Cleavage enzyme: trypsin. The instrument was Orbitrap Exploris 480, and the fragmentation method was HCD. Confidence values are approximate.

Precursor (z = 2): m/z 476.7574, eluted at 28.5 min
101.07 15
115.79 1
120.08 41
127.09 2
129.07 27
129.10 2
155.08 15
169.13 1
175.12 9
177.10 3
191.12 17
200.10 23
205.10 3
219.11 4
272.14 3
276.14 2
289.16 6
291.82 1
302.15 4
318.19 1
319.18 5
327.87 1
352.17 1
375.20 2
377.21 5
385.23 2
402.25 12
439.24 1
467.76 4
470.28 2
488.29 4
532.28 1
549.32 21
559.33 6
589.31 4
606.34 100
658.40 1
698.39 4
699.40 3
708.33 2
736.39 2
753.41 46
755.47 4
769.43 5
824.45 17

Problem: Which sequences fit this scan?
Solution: GAAFGFLNR (99%)

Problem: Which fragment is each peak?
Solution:
mz,ion
101.07,a(2)
120.08,imm(F)
129.07,b(2)
175.12,y(1)
177.10,int(FG-CO)
191.12,int(AF-CO)
200.10,b(3)
205.10,int(FG)
219.11,int(AF)
272.14,y(2)-NH3
276.14,int(AFG)
289.16,y(2)
318.19,int(GFL)
352.17,int(FGF)
375.20,int(FLN)
377.21,y(6)++
385.23,y(3)-NH3
402.25,y(3)
467.76,prec-H2O++
549.32,y(4)
589.31,y(5)-NH3
606.34,y(5)
736.39,y(6)-NH3
753.41,y(6)
824.45,y(7)

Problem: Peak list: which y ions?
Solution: y1, y2, y3, y4, y5, y6 and y7.

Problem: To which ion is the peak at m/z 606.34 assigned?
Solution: What appears at m/z 606.34 is y(5), namely the last 5 residues (GFLNR), charge 1+.

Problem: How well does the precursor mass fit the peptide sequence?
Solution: The calculated value is m/z 476.7536, and the resulting error is +8.0 ppm.

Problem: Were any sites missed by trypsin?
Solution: Missed cleavages: none.